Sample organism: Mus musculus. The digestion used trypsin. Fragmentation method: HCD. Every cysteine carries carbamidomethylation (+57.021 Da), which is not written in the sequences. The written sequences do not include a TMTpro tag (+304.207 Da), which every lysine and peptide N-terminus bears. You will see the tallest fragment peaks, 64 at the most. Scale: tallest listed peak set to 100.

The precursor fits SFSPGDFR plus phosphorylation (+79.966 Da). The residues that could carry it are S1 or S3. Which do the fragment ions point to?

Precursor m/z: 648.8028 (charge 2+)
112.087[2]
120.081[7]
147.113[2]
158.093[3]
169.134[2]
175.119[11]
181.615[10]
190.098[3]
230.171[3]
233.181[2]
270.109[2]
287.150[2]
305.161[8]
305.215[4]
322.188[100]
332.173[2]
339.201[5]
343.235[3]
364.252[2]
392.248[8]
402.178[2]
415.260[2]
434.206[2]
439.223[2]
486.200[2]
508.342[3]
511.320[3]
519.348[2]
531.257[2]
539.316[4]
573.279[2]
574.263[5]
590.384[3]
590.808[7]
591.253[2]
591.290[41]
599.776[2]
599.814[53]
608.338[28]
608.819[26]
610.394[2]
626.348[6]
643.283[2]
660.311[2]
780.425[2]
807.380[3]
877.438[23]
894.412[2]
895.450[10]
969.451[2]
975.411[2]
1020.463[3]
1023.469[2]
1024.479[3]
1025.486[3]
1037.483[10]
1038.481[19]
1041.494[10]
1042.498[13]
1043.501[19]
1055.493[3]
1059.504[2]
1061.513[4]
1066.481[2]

The modification is assigned to S3: SFS[Phospho]PGDFR. b1 at 392.248 and b2 at 539.316 can be explained by S3 but not by S1.

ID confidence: very high, 99%
Fragment annotation: 175.119: y1 +R, 322.188: y2 +F, 591.290: y5 +PGD, 392.248: b1 +S, 539.316: b2 +F, 975.411: b6, 158.093: y1-NH3, 305.161: y2-NH3, 573.279: y5-H2O, 574.263: y5-NH3, 660.311: y6-H3PO4, 807.380: y7-H3PO4, 608.338: b3-H3PO4, 877.438: b6-H3PO4, 364.252: a1, 511.320: a2, 599.814: precursor-H3PO4++, 270.109: PGD internal, 112.087: imm. R-NH3, 120.081: imm. F, 305.215: whole tag